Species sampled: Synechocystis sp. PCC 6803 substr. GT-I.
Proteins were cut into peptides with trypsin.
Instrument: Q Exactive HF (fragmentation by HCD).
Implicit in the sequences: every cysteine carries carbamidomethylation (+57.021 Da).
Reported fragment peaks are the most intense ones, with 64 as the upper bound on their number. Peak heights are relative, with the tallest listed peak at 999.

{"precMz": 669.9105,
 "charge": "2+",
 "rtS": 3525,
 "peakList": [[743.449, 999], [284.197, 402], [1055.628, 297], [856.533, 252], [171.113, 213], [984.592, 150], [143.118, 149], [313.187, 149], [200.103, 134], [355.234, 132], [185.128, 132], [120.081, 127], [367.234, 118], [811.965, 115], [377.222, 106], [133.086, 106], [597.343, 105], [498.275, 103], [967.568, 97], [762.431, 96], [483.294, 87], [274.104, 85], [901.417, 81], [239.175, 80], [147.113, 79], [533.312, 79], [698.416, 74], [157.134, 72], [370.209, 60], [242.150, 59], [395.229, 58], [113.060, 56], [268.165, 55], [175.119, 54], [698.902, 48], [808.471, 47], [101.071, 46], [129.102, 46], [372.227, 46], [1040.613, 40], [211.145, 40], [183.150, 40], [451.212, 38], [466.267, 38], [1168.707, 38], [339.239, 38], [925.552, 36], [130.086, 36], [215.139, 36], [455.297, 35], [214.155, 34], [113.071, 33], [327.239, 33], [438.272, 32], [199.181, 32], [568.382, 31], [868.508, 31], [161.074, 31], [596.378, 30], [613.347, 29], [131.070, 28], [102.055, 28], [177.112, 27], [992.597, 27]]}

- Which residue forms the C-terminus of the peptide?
  It is lysine (K).

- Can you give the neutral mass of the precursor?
  Neutral mass = 2 × (m/z − 1.00728) = 1337.806 Da.

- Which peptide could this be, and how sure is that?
  GLIAQIPLGVMVK
Match probability: 99%
Lower-ranked matches: none

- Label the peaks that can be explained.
  immonium Q = 101.071; y1-H2O = 129.102; y1-NH3 = 130.086; a2 = 143.118; y1 = 147.113; internal IA-CO = 157.134; b2 = 171.113; internal IP-CO = 183.150; internal IA = 185.128; internal AQ = 200.103; internal IP = 211.145; internal QI-CO = 214.155; internal QI = 242.150; internal PLG = 268.165; b3 = 284.197; internal IAQ = 313.187; a4 = 327.239; b4 = 355.234; internal PLGV = 367.234; y7 2+ = 372.227; y3 = 377.222; a5 = 455.297; b5-NH3 = 466.267; b5 = 483.294; internal PLGVM = 498.275; y5 = 533.312; a6 = 568.382; b6 = 596.378; internal PLGVMV = 597.343; y7 = 743.449; y8 = 856.533; y9-NH3 = 967.568; y9 = 984.592; y10 = 1055.628; y11 = 1168.707

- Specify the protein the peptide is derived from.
  Sll0072 protein (sll0072, Q55133), residues 42 to 54.

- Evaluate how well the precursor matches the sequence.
  Theoretical m/z = 669.9125, thus error = -3.0 ppm.

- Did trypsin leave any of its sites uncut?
  No site was missed.